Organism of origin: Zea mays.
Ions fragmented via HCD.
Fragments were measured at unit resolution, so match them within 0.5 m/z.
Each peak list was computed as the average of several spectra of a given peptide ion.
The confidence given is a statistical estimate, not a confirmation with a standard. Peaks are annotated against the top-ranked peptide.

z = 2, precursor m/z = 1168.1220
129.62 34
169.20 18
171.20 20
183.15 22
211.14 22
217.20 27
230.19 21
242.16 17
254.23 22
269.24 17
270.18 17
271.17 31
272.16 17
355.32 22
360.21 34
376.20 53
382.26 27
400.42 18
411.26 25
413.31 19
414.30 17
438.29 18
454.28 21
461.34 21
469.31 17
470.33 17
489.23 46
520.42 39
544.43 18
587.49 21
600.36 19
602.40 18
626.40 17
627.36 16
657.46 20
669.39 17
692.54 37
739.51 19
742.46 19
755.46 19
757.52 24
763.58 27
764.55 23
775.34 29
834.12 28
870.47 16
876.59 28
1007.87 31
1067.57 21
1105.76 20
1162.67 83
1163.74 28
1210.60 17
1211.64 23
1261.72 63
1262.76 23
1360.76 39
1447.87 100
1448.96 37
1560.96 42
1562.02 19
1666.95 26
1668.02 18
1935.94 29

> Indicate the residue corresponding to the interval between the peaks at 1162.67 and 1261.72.
The interval measures 99.05 and matches valine (V), residue mass 99.07.

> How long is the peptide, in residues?
22 amino acid residues.

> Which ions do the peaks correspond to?
1447.87 y14, 1162.67 y11, 1261.72 y12, 1560.96 y15, 520.42 y4, 1360.76 y13, 692.54 y6, 1448.96 y14 isotope, 775.34 b7, 1935.94 y18, 1163.74 y11 isotope, 876.59 y8, 382.26 b4-H2O, 763.58 y7, 757.52 b7-H2O, 1262.76 y12 isotope, 254.23 b3-H2O, 355.32 y3-H2O, 171.20 b2, 1105.76 y10, 1562.02 y15 isotope, 400.42 b4, 242.16 y2-H2O, 626.40 b6-H2O, 469.31 a5, 870.47 b8-H2O

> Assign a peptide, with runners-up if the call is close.
LGTQPFMISVVGNDLAGDFLLK
ID confidence: 0.99

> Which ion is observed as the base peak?
For m/z 1447.87, the assignment is y14: the last 14 residues (SVVGNDLAGDFLLK), charge 1+.